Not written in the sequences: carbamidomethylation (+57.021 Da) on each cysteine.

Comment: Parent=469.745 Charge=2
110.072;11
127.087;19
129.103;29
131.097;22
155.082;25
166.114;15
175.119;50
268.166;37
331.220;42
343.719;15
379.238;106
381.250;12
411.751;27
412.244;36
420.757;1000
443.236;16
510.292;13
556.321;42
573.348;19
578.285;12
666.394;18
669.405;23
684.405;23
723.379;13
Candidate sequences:
- T[Phospho]AILERR, 99%
Formula: C36H68N13O14P
Bond coverage: 5 of 6
Protein: Photosystem II protein D1 (psbA, P83755)
Location: 2-8
Organism: Arabidopsis thaliana
Measured neutral mass: 937.475 Da
Assignments:
110.072;11 <unassigned>
127.087;19 <unassigned>
129.103;29 <unassigned>
131.097;22 <unassigned>
155.082;25 <b2-H3PO4>
166.114;15 <unassigned>
175.119;50 <y1>
268.166;37 <b3-H3PO4>
331.220;42 <y2>
343.719;15 <y5^2>
379.238;106 <y6^2>
381.250;12 <b4-H3PO4>
411.751;27 <unassigned>
412.244;36 <unassigned>
420.757;1000 <precursor-H3PO4^2>
443.236;16 <y3-NH3>
510.292;13 <b5-H3PO4>
556.321;42 <y4-NH3>
573.348;19 <y4>
578.285;12 <unassigned>
666.394;18 <b6-H3PO4>
669.405;23 <y5-NH3>
684.405;23 <unassigned>
723.379;13 <unassigned>

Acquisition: Organism(s): Arabidopsis thaliana. Experimental condition: material: aerial parts; treatment: wind 4 m/s for 5 min; genotype: MKK1-TurboID transgenic. Spectrometer: Orbitrap Fusion Lumos.